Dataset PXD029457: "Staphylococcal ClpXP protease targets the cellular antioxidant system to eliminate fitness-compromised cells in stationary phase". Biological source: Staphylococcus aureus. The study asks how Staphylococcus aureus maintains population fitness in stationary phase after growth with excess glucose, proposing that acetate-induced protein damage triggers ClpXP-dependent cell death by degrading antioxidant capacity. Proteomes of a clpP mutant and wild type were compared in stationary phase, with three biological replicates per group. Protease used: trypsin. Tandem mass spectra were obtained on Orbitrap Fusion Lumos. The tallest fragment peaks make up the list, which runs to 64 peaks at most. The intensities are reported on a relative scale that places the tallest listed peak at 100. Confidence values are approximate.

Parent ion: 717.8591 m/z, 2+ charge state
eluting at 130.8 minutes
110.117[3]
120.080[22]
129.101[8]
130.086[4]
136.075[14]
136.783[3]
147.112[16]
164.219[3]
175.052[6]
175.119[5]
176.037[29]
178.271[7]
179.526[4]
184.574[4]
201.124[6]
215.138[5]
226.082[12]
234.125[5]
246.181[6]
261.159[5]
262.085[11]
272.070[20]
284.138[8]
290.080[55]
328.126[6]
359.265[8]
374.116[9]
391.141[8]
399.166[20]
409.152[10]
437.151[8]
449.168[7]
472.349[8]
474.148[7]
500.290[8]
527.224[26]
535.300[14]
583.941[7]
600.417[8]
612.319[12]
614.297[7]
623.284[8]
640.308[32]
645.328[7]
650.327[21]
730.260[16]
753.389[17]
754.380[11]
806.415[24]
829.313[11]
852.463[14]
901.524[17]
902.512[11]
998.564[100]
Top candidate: [Formyl]-M[Oxidation]NFPWDQLLVK
ID confidence: probable, 90%
Mods: formylation on the N-terminus and oxidation on M1 | Chemical formula: C67H99N15O18S | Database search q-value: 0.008 | Protein: Probable quinol oxidase subunit 1 (qoxB, Q99V37) | Position in protein: 1-11 | Neutral mass: 1433.704 Da
Annotated peaks: 120.08 immonium F; 129.10 y1-H2O; 130.09 y1-NH3; 147.11 y1; 176.04 b1; 226.08 b2-CH4SO; 246.18 y2; 262.09 a2; 272.07 b2-H2O; 284.14 internal-PW; 290.08 b2; 359.27 y3; 399.17 internal-PWD; 409.15 a3; 437.15 b3; 472.35 y4; 527.22 internal-PWDQ; 640.31 internal-PWDQL; 753.39 internal-PWDQLL; 998.56 y8